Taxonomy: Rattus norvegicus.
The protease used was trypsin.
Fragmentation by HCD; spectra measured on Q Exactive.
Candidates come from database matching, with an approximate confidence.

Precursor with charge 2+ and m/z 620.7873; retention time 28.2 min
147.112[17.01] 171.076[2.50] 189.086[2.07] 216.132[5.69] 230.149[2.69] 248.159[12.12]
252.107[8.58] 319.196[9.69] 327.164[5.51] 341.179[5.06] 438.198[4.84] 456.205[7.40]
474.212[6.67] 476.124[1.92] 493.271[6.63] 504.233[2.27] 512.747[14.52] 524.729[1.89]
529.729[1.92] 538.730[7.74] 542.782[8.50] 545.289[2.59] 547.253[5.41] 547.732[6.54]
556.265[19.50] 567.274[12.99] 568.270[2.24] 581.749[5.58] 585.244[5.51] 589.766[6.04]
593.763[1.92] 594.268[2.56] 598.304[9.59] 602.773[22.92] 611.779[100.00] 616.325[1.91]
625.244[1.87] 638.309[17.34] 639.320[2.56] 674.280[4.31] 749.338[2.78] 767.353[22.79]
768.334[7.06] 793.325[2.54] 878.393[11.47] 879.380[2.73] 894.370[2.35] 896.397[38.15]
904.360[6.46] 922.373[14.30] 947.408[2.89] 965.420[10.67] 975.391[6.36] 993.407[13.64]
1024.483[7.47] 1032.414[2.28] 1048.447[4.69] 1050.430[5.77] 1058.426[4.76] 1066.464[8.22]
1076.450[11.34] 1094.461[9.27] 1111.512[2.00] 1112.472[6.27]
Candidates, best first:
1. ESKEEAPEATK with a sodium ion in place of a proton (+21.982 Da) (unlocalised) | 90%
Protein match: Microtubule-associated protein 1B (Map1b, P15205)
Protein positions: 560-570
Fragment matches:
- 147.112: y1
- 248.159: y2
- 319.196: y3
- 545.289: y5
- 616.325: y6
- 767.353: y7
- 896.397: y8
- 1024.483: y9
- 512.747: y9²⁺
- 1111.512: y10
- 556.265: y10²⁺
- 474.212: b4
- 625.244: b5
- 793.325: b7
- 922.373: b8
- 993.407: b9
- 1094.461: b10
- 547.732: b10²⁺
- 230.149: y2-H2O
- 749.338: y7-H2O
- 878.393: y8-H2O
- 879.380: y8-NH3
- 504.233: y9-NH3²⁺
- 547.253: y10-H2O²⁺
- 327.164: b3-H2O
- 456.205: b4-H2O
- 904.360: b8-H2O
- 975.391: b9-H2O
- 1076.450: b10-H2O
- 538.730: b10-H2O²⁺
- 189.086: a2
- 965.420: a9
- 1066.464: a10
- 611.779: prec-H2O²⁺
- 216.132: int. SK